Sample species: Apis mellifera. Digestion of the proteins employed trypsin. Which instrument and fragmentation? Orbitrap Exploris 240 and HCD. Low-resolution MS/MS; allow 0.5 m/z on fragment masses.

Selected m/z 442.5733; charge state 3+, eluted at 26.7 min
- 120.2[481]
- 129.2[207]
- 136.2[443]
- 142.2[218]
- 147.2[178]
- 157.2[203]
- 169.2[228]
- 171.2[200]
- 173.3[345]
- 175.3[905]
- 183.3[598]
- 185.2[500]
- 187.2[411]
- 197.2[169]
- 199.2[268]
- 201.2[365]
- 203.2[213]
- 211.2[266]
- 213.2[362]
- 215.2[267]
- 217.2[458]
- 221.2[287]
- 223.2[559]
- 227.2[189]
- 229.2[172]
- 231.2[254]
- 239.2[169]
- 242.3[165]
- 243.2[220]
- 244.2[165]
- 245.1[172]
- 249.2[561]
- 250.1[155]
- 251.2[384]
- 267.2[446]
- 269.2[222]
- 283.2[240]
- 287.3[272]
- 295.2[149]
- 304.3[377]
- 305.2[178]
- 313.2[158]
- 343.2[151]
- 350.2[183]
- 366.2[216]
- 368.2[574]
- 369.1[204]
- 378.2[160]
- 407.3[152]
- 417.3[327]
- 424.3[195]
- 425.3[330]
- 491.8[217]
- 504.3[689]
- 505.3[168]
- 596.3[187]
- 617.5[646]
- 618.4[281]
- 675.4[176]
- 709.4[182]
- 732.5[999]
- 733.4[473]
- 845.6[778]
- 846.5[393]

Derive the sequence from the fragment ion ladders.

With m/z 442.5733 and charge 3+, the precursor has a neutral mass of 1324.698 Da.

With water plus a proton (19.018) as the starting point, the y ladder from the C-terminus reads:
y1 175.3: +156.3 = R
y2 304.3: +129.0 = E
y3 417.3: +113.0 = L/I
y4 504.3: +87.0 = S
y5 617.5: +113.2 = L/I
y6 732.5: +115.0 = D
y7 845.6: +113.1 = L/I
Going from the last y ion to the whole peptide (MH+): 480.1 = an open gap

The b series goes from the N-terminus, and its starting value is a proton (1.007):
b2 215.2: +214.2 = possibly D + V, or L/I + T (order not shown)
b(n) 709.4: +494.2 = an open gap

From b 215.2, y 845.6 and the neutral mass: 265.9 = possibly C + Y, or E + H (order not shown)

From these steps alone: <214.2><265.9>LDLSLER. L stands for leucine or isoleucine, which have the same mass.

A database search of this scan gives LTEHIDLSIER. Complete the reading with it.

LT accounts for the 214.2 gap (calc. 214.132).
EH accounts for the 265.9 gap (calc. 266.102).
The whole peptide comes to 1324.699 Da, against 1324.698 measured.

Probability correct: 99%
Assignments:
- 732.5: y6
- 175.3: y1
- 845.6: y7
- 504.3: y4
- 617.5: y5
- 733.4: y6 isotope
- 187.2: a2
- 846.5: y7 isotope
- 304.3: y2
- 417.3: y3
- 618.4: y5 isotope
- 287.3: y2-NH3
- 215.2: b2
- 491.8: y8++
- 157.2: y1-H2O
- 709.4: b6
- 197.2: b2-H2O
- 505.3: y4 isotope